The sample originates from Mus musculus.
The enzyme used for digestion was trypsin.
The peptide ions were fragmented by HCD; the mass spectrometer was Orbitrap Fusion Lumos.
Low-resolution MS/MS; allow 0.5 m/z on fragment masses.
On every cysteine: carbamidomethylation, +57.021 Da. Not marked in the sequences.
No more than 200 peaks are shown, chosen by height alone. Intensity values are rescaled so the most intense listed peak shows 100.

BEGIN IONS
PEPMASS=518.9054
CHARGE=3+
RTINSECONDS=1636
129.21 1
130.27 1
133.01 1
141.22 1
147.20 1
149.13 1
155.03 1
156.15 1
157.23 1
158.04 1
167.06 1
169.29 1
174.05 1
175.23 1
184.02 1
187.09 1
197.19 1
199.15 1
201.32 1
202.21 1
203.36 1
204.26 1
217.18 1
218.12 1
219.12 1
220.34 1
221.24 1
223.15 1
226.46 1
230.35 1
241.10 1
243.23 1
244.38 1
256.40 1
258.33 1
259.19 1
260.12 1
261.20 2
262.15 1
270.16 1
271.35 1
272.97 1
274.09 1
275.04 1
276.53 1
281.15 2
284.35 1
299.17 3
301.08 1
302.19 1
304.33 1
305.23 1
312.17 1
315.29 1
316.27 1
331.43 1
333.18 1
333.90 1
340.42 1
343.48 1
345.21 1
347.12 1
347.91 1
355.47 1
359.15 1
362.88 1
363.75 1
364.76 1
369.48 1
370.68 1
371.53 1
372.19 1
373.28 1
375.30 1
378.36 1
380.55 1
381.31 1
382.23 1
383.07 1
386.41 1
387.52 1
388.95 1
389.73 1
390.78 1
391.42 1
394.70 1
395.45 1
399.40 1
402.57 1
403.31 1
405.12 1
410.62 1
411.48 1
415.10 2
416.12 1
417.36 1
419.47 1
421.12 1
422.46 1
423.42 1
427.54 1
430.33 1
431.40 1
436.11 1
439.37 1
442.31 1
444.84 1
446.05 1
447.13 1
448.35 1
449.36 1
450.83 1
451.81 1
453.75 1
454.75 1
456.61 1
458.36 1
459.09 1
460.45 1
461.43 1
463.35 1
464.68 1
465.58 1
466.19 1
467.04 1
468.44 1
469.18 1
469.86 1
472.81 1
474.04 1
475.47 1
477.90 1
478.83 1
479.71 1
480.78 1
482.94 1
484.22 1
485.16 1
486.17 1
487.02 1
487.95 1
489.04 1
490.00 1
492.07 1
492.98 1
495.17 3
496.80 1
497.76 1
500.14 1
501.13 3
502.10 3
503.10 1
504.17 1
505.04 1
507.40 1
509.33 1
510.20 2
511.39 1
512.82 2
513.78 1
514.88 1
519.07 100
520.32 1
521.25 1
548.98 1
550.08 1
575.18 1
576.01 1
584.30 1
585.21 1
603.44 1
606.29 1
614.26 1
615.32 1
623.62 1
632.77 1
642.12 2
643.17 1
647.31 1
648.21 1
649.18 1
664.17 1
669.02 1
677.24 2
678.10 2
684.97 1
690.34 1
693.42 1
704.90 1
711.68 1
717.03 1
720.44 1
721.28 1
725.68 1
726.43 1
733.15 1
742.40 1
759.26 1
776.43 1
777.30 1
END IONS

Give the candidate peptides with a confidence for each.
NSADCATDNPKPHK - 0.99

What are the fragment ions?
y1	147.20
y2	284.35
y3	381.31
y4	509.33
y5	606.29
y11 2+	642.12
y12 2+	677.24
b2	202.21
y1-H2O	129.21
y3 13C	382.23

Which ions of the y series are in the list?
y1, y2, y3, y4, y5, y11 and y12.

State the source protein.
Transcriptional regulator ATRX (Atrx, Q61687), residues 690 to 703.

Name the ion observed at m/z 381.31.
mz=381.31; ion=y3; description=the last 3 residues (PHK), charge 1+